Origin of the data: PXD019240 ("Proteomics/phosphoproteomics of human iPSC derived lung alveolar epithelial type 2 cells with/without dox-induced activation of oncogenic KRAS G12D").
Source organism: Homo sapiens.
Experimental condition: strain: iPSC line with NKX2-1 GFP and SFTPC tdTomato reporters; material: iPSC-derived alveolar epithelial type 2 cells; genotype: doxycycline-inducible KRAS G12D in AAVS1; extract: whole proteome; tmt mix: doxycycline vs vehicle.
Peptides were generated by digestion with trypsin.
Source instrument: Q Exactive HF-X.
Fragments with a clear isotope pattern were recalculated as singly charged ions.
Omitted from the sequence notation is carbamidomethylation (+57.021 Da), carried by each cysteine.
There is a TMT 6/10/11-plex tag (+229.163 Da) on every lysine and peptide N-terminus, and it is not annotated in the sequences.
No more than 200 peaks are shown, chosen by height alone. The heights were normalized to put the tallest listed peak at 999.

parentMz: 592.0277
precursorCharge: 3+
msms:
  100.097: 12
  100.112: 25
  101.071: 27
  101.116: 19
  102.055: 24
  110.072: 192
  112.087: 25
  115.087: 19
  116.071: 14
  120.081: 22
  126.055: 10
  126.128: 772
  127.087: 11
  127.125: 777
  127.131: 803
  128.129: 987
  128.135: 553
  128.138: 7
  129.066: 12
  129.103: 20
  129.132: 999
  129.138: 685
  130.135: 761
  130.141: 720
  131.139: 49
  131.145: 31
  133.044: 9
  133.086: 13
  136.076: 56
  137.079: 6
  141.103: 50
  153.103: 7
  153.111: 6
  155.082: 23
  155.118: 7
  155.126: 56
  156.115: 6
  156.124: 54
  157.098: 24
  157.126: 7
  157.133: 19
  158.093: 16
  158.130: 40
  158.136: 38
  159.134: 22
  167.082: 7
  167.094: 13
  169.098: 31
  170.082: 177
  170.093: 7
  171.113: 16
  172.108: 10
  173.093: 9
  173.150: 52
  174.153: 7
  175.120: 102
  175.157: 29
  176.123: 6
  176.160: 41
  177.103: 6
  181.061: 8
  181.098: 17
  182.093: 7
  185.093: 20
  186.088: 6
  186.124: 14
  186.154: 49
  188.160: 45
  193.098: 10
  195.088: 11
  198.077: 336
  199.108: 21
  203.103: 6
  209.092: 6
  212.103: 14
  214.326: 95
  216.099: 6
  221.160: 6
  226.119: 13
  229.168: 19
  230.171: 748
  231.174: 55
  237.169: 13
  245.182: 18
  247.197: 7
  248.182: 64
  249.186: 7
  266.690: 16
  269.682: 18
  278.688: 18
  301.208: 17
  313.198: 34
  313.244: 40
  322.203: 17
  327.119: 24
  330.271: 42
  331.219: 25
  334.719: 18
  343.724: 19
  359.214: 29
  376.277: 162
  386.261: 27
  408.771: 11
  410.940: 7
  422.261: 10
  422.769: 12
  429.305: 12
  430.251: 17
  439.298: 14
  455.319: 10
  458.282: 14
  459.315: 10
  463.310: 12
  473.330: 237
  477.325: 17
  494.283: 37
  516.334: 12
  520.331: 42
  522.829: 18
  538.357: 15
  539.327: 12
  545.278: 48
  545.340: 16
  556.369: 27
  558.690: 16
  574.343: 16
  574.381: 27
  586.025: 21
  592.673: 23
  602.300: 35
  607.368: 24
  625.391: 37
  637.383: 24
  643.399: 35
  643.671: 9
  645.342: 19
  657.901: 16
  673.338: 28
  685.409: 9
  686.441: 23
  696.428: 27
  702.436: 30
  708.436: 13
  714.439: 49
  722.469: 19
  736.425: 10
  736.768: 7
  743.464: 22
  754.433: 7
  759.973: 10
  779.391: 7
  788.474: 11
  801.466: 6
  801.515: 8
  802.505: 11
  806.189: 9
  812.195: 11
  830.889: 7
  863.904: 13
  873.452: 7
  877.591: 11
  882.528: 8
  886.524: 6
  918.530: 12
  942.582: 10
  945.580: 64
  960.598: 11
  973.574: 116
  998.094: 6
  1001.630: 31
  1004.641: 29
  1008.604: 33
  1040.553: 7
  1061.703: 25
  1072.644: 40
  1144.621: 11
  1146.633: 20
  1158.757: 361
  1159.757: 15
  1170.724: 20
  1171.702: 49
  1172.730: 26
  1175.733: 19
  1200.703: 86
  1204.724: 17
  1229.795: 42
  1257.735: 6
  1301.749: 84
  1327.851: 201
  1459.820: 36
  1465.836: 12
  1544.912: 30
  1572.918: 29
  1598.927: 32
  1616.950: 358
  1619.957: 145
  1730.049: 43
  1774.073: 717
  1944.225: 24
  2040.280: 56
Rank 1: EQKEVQTPK - 0.90
Formula: C70[13C]12H139N16[15N]3O23 | Error: +0.4 ppm | Explained intensity: 66% | Bond coverage: 7 of 8 | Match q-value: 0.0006 | Protein match: E3 ubiquitin-protein ligase HUWE1 (HUWE1, Q7Z6Z7) | Position in protein: 1573-1581 | Measured neutral mass: 1773.061 Da
Assigned peaks: 376.277 y(1)+, 473.330 y(2)+, 237.169 y(2)++, 574.381 y(3)+, 702.436 y(4)+, 708.436 y(8)++, 359.214 b(1)+, 422.769 b(3)++, 973.574 b(4)+, 1072.644 b(5)+, 1200.703 b(6)+, 1301.749 b(7)+, 455.319 y(2)-H2O+, 556.369 y(3)-H2O+, 278.688 y(3)-H2O++, 685.409 y(4)-NH3+, 331.219 a(1)+, 945.580 a(4)+, 586.025 prec-H2O+++, 1774.073 prec+, 101.071 Imm-Q, 102.055 Imm-E, 230.171 intact tag, 126.128 reporter, 127.125 reporter, 127.131 reporter, 128.129 reporter, 128.135 reporter, 128.138 reporter, 129.132 reporter, 129.138 reporter, 130.135 reporter, 130.141 reporter, 131.139 reporter, 131.145 reporter, 231.174 intact tag 13C